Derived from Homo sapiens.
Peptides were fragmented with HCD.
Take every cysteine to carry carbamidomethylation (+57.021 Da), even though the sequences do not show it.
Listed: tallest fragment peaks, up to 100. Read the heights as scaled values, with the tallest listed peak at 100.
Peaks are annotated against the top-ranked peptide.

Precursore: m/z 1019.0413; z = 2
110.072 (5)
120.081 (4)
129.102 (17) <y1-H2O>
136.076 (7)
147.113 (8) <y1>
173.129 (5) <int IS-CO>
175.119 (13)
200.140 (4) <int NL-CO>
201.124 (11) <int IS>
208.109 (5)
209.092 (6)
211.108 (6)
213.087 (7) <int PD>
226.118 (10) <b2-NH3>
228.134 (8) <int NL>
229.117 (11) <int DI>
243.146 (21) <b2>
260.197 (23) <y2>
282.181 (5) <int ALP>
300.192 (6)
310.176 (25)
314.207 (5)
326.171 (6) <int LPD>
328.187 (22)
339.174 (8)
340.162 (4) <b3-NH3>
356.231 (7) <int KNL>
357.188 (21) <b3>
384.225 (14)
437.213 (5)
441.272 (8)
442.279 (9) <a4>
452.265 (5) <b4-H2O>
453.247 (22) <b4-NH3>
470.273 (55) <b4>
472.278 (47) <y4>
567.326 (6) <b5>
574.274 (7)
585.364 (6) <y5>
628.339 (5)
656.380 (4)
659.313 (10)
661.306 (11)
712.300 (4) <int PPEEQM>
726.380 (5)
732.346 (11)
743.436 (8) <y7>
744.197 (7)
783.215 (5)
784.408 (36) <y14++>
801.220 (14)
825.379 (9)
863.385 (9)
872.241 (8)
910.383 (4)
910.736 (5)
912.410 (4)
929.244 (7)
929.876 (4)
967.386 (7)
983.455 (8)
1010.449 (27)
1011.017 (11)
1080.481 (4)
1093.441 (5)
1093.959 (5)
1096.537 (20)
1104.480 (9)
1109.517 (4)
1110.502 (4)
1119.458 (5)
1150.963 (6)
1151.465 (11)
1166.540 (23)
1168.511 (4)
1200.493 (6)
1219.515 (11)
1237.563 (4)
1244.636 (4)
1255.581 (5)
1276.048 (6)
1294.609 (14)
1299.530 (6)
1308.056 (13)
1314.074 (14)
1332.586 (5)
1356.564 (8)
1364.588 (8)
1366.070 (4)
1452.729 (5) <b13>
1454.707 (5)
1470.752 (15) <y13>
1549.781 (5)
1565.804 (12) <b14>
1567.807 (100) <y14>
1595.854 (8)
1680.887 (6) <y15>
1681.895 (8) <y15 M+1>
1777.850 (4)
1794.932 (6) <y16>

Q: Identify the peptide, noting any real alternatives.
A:
1. NKNLPPEEQMISALPDIK	0.99

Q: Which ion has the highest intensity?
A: It is y14 at m/z 1567.807: the last 14 residues (PPEEQMISALPDIK), charge 1+.